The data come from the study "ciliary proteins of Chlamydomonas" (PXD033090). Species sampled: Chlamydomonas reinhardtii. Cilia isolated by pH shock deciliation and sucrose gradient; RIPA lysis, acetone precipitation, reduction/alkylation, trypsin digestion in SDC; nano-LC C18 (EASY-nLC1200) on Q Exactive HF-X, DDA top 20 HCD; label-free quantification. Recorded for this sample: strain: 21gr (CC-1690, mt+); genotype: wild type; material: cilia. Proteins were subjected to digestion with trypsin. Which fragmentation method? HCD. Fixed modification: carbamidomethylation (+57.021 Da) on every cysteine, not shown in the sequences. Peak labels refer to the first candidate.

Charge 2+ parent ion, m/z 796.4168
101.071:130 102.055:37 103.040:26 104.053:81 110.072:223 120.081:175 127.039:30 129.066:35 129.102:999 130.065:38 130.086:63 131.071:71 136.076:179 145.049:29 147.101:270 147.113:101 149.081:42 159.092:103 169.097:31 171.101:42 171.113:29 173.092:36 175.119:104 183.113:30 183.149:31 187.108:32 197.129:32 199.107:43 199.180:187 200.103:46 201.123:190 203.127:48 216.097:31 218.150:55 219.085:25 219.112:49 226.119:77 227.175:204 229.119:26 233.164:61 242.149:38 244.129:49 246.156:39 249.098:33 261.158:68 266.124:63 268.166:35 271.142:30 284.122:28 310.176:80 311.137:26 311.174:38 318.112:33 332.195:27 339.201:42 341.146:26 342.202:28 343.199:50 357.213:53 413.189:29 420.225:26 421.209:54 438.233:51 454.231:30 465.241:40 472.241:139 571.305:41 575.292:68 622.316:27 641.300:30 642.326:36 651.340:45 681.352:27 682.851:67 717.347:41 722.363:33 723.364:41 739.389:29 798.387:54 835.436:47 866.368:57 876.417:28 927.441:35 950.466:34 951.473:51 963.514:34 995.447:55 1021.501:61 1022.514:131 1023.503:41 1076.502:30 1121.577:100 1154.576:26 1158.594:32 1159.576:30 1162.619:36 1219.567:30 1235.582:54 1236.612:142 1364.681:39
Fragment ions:
y1 +K: 147.113
y2 +Y: 310.176
y3 +Q: 438.233
y4 +H: 575.292
y5 +F: 722.363
y6 +L: 835.436
y7 +D: 950.466
y8 +A: 1021.501
y10 +DV: 1235.582
b2 +DL: 229.119
b3 +K: 357.213
b4 +D: 472.241
b5 +V: 571.305
b10: 1154.576
b12(2+) +QY: 723.364
y1-H2O: 129.102
y1-NH3: 130.086
y3-H2O: 420.225
y3-NH3: 421.209
b3-H2O: 339.201
b4-H2O: 454.231
a2: 201.123
KDV internal: 343.199
FHQ internal: 413.189
imm(Q): 101.071
imm(H): 110.072
imm(F): 120.081
imm(Y): 136.076
Peptide call: DLKDVADLFHQYK 0.90
PTMs: none | Monoisotopic mass: 1590.8042 Da | Precursor error: +9.3 ppm | Share of listed intensity explained: 45% | Cleavages seen: 11 of 12 | Neutral mass: 1590.819 Da | Order taken from the database: D1-L2